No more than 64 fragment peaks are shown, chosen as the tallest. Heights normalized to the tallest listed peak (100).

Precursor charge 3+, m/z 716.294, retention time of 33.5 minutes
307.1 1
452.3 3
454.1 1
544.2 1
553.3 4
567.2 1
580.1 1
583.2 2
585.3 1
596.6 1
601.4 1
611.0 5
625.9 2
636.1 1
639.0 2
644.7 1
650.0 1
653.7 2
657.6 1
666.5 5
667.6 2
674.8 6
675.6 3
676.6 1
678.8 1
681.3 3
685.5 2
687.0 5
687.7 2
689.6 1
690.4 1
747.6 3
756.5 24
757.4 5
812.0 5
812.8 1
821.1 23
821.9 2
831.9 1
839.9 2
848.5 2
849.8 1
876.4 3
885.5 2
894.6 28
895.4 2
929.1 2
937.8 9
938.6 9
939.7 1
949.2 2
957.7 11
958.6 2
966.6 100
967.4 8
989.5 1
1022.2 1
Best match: SQGSFEYQDTQDH(cam)DYGGR (50%); alternatively SQGSFEYQDTQD(cam)HDYGGR (20%)
These differ only in where the modification sits.
Precursor neutral mass: 2145.860 Da
Ion assignments for the leading candidate: y4 (452.3); y9^2 (553.3); y10^2 (611.0); y11^2 (674.8); y12^2 (756.5); y13^2 (821.1); b14^2 (848.5); y7 (876.4); y14^2 (894.6); y15^2 (937.8); y16^2 (966.6)

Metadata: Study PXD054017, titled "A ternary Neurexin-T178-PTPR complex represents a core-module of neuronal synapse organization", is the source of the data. Organisms in this study: Mus musculus and Rattus norvegicus. Experimental condition: material: brain membrane fraction; treatment: affinity purification with anti-RTN4R; method: Orbitrap Elite, CID top10. The protein sample was treated with trypsin for digestion. Fragment m/z values are accurate only to about 0.5.